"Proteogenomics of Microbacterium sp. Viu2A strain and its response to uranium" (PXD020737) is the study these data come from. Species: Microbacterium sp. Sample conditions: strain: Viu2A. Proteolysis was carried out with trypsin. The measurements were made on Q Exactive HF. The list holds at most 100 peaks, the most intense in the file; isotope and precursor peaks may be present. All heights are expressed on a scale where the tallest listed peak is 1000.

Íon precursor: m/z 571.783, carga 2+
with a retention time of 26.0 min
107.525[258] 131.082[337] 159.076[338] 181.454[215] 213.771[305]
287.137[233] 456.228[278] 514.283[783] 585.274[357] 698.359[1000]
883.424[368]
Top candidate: SATGQLESHGR - confident, 99%
Modifications: none | Calculated mass: 1141.5476 Da | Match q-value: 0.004 | Termini: one end was not made by the enzyme
Ion assignments: a(2) (131.082) | b(2) (159.076) | internal TGQ (287.137) | y(4) (456.228) | y(5) (585.274) | y(6) (698.359)